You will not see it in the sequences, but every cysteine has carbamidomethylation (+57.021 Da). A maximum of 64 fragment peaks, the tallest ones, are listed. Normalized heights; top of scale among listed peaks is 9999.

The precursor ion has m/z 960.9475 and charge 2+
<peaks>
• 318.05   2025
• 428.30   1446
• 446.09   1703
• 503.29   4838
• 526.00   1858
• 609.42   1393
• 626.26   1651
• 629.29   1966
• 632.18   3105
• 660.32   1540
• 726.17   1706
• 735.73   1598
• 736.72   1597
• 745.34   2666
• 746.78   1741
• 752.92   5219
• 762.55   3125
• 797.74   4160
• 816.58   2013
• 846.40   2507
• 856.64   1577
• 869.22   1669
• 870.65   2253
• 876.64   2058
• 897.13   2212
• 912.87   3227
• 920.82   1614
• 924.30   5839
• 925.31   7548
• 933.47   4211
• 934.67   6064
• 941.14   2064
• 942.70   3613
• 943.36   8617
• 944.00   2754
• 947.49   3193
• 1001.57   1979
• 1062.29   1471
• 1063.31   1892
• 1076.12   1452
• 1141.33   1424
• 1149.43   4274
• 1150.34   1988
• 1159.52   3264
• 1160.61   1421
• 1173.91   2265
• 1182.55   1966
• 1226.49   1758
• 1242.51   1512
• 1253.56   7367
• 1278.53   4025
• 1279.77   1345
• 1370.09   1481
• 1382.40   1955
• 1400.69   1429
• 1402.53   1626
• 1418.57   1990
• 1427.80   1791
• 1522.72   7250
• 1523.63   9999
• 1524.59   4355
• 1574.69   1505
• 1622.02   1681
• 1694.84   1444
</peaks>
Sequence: EPTAPFESTDTLEGPSSR
Reliability: secure
Other possibilities: none close
Modifications: none
Calculated mass: 1919.8749 Da
Intensity explained: 24%
Bond coverage: 11 of 17
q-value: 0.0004
Protein match: Uncharacterized protein (KP509_38G002700, A0A8T2Q254)
Position in protein: 123-140
Order not fixed by the main ion series: E1-P2, P5-F6, T9-D10, P15-R18
Labelled peaks: 446.09 -> y4, 503.29 -> y5, 632.18 -> y6, 745.34 -> y7, 797.74 -> y15++, 846.40 -> y8, 1062.29 -> y10, 1149.43 -> y11, 1150.34 -> y11 M+1, 1278.53 -> y12, 1400.69 -> b13-H2O, 1418.57 -> b13, 1522.72 -> y14, 1694.84 -> y16

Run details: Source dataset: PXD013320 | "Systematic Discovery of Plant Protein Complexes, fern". In terms of species, the sample is from Ceratopteris richardii. Recorded for this sample: run type: fraction series; material: frond extract; extract: native extract, size exclusion chromatography. Digest: trypsin. What were the spectra measured on? Orbitrap Fusion. Fragments were measured at unit resolution, so match them within 0.5 m/z.